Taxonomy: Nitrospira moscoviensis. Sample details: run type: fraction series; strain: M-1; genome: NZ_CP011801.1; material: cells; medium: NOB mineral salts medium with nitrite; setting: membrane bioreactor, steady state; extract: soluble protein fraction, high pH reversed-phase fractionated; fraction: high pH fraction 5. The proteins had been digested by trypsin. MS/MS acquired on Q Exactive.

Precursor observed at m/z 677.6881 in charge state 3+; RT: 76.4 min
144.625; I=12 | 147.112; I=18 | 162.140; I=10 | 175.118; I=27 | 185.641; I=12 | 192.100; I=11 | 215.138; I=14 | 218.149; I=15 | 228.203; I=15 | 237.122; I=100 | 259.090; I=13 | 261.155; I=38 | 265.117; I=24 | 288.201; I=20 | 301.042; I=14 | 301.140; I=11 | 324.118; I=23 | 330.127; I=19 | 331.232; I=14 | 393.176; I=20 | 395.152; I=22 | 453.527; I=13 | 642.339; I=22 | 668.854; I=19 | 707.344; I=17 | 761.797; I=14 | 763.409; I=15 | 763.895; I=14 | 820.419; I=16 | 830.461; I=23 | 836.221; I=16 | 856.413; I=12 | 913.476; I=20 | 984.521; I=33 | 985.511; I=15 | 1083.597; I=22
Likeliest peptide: TYQLLEEAVAAARPAADGGK, 0.90
PTMs: none | Mass error: -0.4 ppm | Explained intensity: 48% | Cleavages seen: 9 of 19 | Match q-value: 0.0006
Identified fragments:
147.11,y1
237.12,a2
259.09,internal EE
261.16,y3
265.12,b2
330.13,internal EEA
393.18,b3
642.34,y14^2
763.41,y16^2
913.48,y10
984.52,y11
1083.60,y12